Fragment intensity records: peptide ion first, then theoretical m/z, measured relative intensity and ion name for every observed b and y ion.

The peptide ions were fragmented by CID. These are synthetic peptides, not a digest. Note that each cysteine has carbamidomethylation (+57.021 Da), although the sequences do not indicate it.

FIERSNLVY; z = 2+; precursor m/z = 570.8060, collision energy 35
993.536,1% y8+;
959.531,56% b8+;
880.452,6% y7+;
860.462,37% b7+;
751.410,1% y6+;
747.378,3% b6+;
633.336,1% b5+;
595.309,1% y5+;
546.303,3% b4+;
508.277,1% y4+;
497.272,1% y8++;
480.269,100% b8++;
440.730,1% y7++;
430.735,18% b7++;
394.234,1% y3+;
390.202,1% b3+;
376.208,1% y6++;
374.193,1% b6++;
317.171,1% b5++;
281.150,9% y2+;
261.160,2% b2+;
182.081,13% y1+

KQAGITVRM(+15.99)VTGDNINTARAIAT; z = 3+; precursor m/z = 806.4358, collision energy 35
1719.881,1% y16+;
1714.891,1% b16+;
1600.848,1% b15+;
1563.780,1% y15+;
1487.763,1% b14+;
1416.744,1% y14+;
1373.721,1% b13+;
1317.676,4% y13+;
1258.694,1% b12+;
1216.628,5% y12+;
1201.672,1% b11+;
1159.607,2% y11+;
1149.621,9% b22++;
1145.103,100% y22++;
1114.102,34% b21++;
1100.625,4% b10+;
1081.073,89% y21++;
1057.560,3% b20++;
1045.555,44% y20++;
1044.580,30% y10+;
1022.042,7% b19++;
1017.044,8% y19++;
1001.556,1% b9+;
960.502,22% y18++;
943.991,2% b18++;
930.537,6% y9+;
909.978,4% y17++;
908.473,3% b17++;
860.444,5% y16++;
857.949,3% b16++;
854.521,2% b8+;
817.453,22% y8+;
782.393,2% y15++;
708.876,1% y14++;
703.410,8% y7+;
698.420,4% b7+;
687.364,20% b13++;
659.341,1% y13++;
629.850,2% b12++;
608.818,1% y12++;
602.362,5% y6+;
601.340,4% b11++;
599.351,2% b6+;
580.307,1% y11++;
550.816,3% b10++;
531.325,2% y5+;
501.282,1% b9++;
498.303,4% b5+;
427.764,1% b8++;
409.230,1% y8++;
385.219,1% b4+;
375.224,1% y4+;
352.208,1% y7++;
328.198,1% b3+;
304.187,1% y3+;
300.179,1% b6++;
266.166,1% y5++;
257.161,1% b2+

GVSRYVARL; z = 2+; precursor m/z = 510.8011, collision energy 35
889.500,1% b8+;
864.505,1% y7+;
777.473,1% y6+;
733.399,29% b7+;
662.362,22% b6+;
621.372,33% y5+;
563.294,5% b5+;
482.290,2% y8++;
458.309,13% y4+;
445.254,100% b8++;
432.756,6% y7++;
400.230,10% b4+;
389.240,2% y6++;
359.240,12% y3+;
311.190,1% y5++;
288.203,3% y2+;
282.150,1% b5++;
244.129,3% b3+;
157.097,4% b2+

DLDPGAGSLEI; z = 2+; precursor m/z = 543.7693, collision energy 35
971.504,1% y10+;
955.437,60% b10+;
858.420,13% y9+;
826.394,23% b9+;
743.393,100% y8+;
713.310,12% b8+;
646.341,13% y7+;
626.278,9% b7+;
589.319,7% y6+;
569.257,43% b6+;
518.282,48% y5+;
498.219,11% b5+;
461.261,7% y4+;
441.198,7% b4+;
374.229,10% y3+;
344.145,60% b3+;
261.145,13% y2+;
229.118,28% b2+

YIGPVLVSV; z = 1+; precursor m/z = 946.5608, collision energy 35
829.482,27% b8+;
783.497,1% y8+;
742.450,100% b7+;
670.413,30% y7+;
643.381,30% b6+;
613.392,8% y6+;
530.297,14% b5+;
516.339,2% y5+;
431.229,1% b4+;
417.271,2% y4+;
334.176,1% b3+;
304.187,1% y3+;
277.155,1% b2+

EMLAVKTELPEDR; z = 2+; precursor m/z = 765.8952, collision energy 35
1401.741,1% y12+;
1356.672,12% b12+;
1270.700,3% y11+;
1241.645,12% b11+;
1157.616,15% y10+;
1112.602,1% b10+;
1086.579,33% y9+;
1015.549,18% b9+;
987.511,84% y8+;
902.465,15% b8+;
859.416,100% y7+;
773.423,4% b7+;
758.368,27% y6+;
701.374,15% y12++;
672.375,3% b6+;
635.854,21% y11++;
629.325,41% y5+;
579.312,9% y10++;
544.280,16% b5+;
543.793,3% y9++;
516.241,48% y4+;
508.278,1% b9++;
494.259,6% y8++;
445.212,15% b4+;
430.211,1% y7++;
419.188,1% y3+;
387.215,1% b7++;
374.174,10% b3+;
290.146,16% y2+;
261.090,6% b2+

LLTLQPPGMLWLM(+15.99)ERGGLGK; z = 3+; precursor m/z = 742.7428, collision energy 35
1657.855,1% y15+;
1639.859,1% b14+;
1275.688,1% y11+;
1250.697,1% b11+;
1162.604,1% y10+;
1064.617,1% b10+;
1040.558,1% b19++;
1012.047,1% b18++;
955.505,1% b17++;
950.003,6% y17++;
926.994,1% b16++;
898.484,1% b15++;
893.461,18% y16++;
863.440,1% y8+;
829.431,100% y15++;
820.493,1% b8+;
780.905,2% y14++;
763.471,1% b7+;
732.379,1% y13++;
716.405,1% y7+;
666.419,1% b6+;
638.348,1% y11++;
587.362,1% y6+;
569.366,9% b5+;
488.766,1% y9++;
441.307,2% b4+;
432.224,1% y8++;
431.261,1% y5+;
374.240,1% y4+;
328.223,2% b3+;
317.218,1% y3+;
294.185,1% y6++;
227.175,1% b2+;
216.134,1% y5++

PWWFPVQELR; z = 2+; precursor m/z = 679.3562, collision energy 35
1260.652,2% y9+;
1183.594,3% b9+;
1074.573,94% y8+;
1070.509,2% b8+;
941.467,2% b7+;
888.494,69% y7+;
813.408,2% b6+;
741.425,100% y6+;
714.340,2% b5+;
644.373,3% y5+;
630.830,7% y9++;
617.287,34% b4+;
545.304,3% y4+;
537.790,1% y8++;
470.219,37% b3+;
444.751,1% y7++;
417.246,2% y3+;
371.216,1% y6++;
288.203,2% y2+;
284.139,43% b2+

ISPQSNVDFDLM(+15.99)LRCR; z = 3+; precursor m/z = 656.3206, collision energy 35
1126.550,1% y8+;
1103.500,1% b10+;
988.473,1% b9+;
979.481,1% y7+;
927.435,7% y15++;
896.921,1% b15++;
883.919,100% y14++;
864.454,1% y6+;
841.405,1% b8+;
835.393,6% y13++;
771.364,12% y12++;
727.848,4% y11++;
726.378,1% b7+;
670.826,1% y10++;
627.310,1% b6+;
621.292,3% y9++;
604.335,1% y4+;
563.778,3% y8++;
513.267,1% b5+;
490.244,1% y7++;
432.731,3% y6++;
426.235,1% b4+;
376.189,1% y5++;
298.176,1% b3+;
201.123,2% b2+